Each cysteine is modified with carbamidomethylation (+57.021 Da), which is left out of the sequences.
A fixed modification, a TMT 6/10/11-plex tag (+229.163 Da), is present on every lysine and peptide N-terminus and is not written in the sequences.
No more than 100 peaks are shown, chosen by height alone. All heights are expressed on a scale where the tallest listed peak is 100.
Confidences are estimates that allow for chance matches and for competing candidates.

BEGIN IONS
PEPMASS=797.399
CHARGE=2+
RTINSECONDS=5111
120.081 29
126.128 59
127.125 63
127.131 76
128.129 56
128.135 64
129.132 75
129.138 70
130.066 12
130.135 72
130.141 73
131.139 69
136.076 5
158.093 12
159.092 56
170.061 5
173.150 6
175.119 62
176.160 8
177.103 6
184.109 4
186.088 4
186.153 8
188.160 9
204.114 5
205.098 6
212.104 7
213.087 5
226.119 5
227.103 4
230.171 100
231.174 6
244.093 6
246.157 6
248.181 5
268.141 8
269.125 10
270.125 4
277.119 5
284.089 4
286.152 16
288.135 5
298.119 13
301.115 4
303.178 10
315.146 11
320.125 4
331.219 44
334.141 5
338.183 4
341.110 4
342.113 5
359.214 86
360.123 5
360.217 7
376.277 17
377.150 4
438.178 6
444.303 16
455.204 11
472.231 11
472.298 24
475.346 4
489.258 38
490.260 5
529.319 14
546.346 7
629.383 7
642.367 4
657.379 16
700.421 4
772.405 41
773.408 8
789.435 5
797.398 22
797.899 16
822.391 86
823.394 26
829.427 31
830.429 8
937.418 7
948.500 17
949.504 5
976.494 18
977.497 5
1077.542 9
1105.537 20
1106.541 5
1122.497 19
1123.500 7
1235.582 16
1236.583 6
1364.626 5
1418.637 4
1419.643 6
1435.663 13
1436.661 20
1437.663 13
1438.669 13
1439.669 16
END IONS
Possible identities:
  EIGQDGFEWQR (high)
Modifications: only the fixed ones
Molecular formula: C68[13C]4H105N18[15N]O22
Calculated monoisotopic mass: 1592.7786 Da
Matched intensity: 84%
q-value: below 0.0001
Fragment matches: y1 175.119, y2 303.178, y3 489.258, y6 822.391, y7 937.418, y9 1122.497, y10 1235.582, b1 359.214, b2 472.298, b3 529.319, b4 657.379, b5 772.405, b6 829.427, b7 976.494, b8 1105.537, y1-NH3 158.093, y2-NH3 286.152, y3-NH3 472.231, a1 331.219, a2 444.303, a4 629.383, a7 948.500, a8 1077.542, prec++ 797.398, internal GF-CO 177.103, internal GQ 186.088, internal GF 205.098, internal QD 244.093, internal FE 277.119, internal GQD 301.115, internal WQ 315.146, internal DGF 320.125, internal GFE 334.141, imm(F) 120.081, imm(W) 159.092, intact tag 230.171, tag reporter 126.128, tag reporter 127.125, tag reporter 127.131, tag reporter 128.129, tag reporter 128.135, tag reporter 129.132, tag reporter 129.138, tag reporter 130.135, tag reporter 130.141, tag reporter 131.139, intact tag isotope 231.174, b1 isotope 360.217, y3 isotope 490.260, b5 isotope 773.408, prec++ isotope 797.899, y6 isotope 823.394, b6 isotope 830.429, a7 isotope 949.504, b7 isotope 977.497, b8 isotope 1106.541, y9 isotope 1123.500, y10 isotope 1236.583

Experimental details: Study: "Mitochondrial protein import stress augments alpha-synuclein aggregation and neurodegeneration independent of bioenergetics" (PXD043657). Sample source (organism): Mus musculus. Conditions of this sample: material: spinal cord, Triton X-100 insoluble fraction; extract: 0.5% Triton X-100 insoluble fraction. The proteins were cleaved with trypsin. Data were collected on Orbitrap Fusion Lumos.